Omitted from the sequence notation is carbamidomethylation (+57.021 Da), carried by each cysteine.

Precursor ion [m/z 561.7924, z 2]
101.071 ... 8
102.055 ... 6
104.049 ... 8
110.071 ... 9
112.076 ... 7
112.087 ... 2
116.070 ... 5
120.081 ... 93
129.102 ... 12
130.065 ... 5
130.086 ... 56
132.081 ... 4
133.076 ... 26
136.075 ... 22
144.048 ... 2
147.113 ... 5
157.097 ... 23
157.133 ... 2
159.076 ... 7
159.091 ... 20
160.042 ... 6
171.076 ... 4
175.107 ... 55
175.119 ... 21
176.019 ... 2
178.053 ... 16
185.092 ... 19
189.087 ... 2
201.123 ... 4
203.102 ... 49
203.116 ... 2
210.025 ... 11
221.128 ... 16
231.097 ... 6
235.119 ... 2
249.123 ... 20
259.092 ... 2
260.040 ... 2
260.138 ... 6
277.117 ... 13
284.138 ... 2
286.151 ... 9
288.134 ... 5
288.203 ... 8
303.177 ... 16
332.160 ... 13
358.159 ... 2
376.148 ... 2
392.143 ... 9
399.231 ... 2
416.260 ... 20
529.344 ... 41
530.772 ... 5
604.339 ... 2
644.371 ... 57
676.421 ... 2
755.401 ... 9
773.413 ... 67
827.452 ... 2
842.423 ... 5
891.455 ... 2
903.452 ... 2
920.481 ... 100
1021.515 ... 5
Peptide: TTFEDLIQR
P(correct): 99%
Lower-ranked matches: -
Molecular formula: C49H79N13O17; Cleavages seen: 7 of 8; Measured neutral mass: 1121.570 Da; Order not fixed by the main ion series: none
Peak identities: y7 = 920.481; Imm-F = 120.081; y6 = 773.413; y5 = 644.371; a2 = 175.107; b2 = 203.102; y4 = 529.344; y1 = 175.119; y3 = 416.260; internal TF = 249.123; b2-H2O = 185.092; internal TF-CO = 221.128; y2 = 303.177; internal FE = 277.117; b3-H2O = 332.160; y6-H2O = 755.401; internal FED = 392.143; y2-NH3 = 286.151; Imm-Q = 101.071; Imm-E = 102.055; y3-NH3 = 399.231; Imm-R-NH3 = 112.087; internal EDL = 358.159; y7-NH3 = 903.452

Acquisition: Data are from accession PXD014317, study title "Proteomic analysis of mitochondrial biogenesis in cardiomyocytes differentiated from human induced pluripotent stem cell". The study's record names Homo sapiens and Mus musculus. Sample conditions: material: heart; time: neonatal (postnatal day 1); extract: mitochondria-enriched protein extract. For digestion, trypsin was used. Data acquired on Q Exactive.